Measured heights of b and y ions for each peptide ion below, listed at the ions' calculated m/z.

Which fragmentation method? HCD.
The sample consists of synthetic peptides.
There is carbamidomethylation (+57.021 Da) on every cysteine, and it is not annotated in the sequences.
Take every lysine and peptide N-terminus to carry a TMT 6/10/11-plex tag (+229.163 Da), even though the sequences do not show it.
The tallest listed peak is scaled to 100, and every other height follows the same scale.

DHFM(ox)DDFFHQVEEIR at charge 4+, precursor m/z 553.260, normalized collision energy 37
175.119	36	y1
241.632	24	b2^2
288.203	58	y2
315.166	16	b3^2
345.197	35	b1
388.684	14	b4^2
417.246	16	y3
446.197	13	b5^2
455.741	19	y7^2
479.875	5	b9^3
482.256	100	b2
503.711	100	b6^2
522.561	9	b10^3
546.288	41	y4
555.584	2	b11^3
577.245	26	b7^2
598.598	3	b12^3
602.809	5	y9^2
629.324	14	b3
645.357	68	y5
650.779	6	b8^2
660.323	4	y10^2
717.836	7	y11^2
719.308	5	b9^2
773.415	54	y6
783.338	2	b10^2
791.354	6	y12^2
910.474	19	y7
1006.414	8	b6
1057.542	6	y8
1153.482	5	b7
1300.551	7	b8

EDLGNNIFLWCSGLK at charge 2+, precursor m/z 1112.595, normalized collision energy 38
359.213	21	b1
376.276	64	y1
474.240	100	b2
489.360	17	y2
546.381	26	y3
587.324	21	b3
633.413	33	y4
644.345	15	b4
758.388	26	b5
793.444	44	y5
872.431	71	b6
979.523	47	y6
985.515	43	b7
1092.607	21	y7
1132.584	33	b8
1239.676	19	y8
1245.668	18	b9
1352.760	4	y9
1431.747	4	b10
1637.867	2	y12

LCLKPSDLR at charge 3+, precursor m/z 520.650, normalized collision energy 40
175.119	23	y1
288.203	100	y2
343.254	7	b1
487.317	15	b4^2
503.285	9	b2
579.359	3	b6^2
587.315	6	y5
609.347	3	y8^2
616.369	5	b3
636.873	46	b7^2
693.415	2	b8^2

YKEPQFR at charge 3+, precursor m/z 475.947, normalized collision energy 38
175.119	56	y1
322.187	7	y2
375.749	24	b2^2
393.234	10	b1
440.271	100	b3^2
450.246	4	y3
488.797	12	b4^2
517.303	14	y6^2
547.299	64	y4
552.826	69	b5^2
626.361	28	b6^2
676.341	6	y5

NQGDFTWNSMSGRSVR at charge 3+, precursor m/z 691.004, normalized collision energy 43
175.119	57	y1
274.187	5	y2
287.675	2	y5^2
331.191	2	y6^2
344.213	22	b1
361.219	11	y3
396.711	2	y7^2
440.227	15	y8^2
472.272	13	b2
497.248	3	y9^2
529.293	9	b3
574.342	2	y5
590.288	5	y10^2
640.812	2	y11^2
644.320	100	b4
661.374	3	y6
714.346	14	y12^2
791.389	27	b5
855.896	2	b13^2
879.447	4	y8
892.436	17	b6
948.947	3	b15^2
993.489	2	y9

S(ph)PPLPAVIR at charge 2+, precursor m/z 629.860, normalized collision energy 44
175.119	74	y1
278.184	4	y5^2
288.203	12	y2
383.253	1	y7^2
387.271	6	y3
397.169	52	b1
431.779	10	y8^2
458.309	2	y4
555.361	40	y5
668.445	7	y6
704.358	16	b4
765.498	41	y7
862.551	100	y8
872.448	3	b6

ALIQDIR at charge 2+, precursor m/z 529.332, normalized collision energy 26
175.119	4	y1
288.203	100	y2
301.207	2	b1
414.291	3	b2
527.375	4	b3
655.434	2	b4
757.457	1	y6
770.461	94	b5
883.545	3	b6

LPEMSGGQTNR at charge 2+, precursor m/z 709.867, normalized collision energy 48
175.119	90	y1
289.162	21	y2
343.254	100	b1
390.210	10	y3
440.307	4	b2
518.268	3	y4
569.350	33	b3
575.290	4	y5
632.311	7	y6
700.390	8	b4
719.343	9	y7
787.422	4	b5
844.444	3	b6
850.384	13	y8
901.465	2	b7
979.426	4	y9
1076.479	13	y10
1244.614	1	b10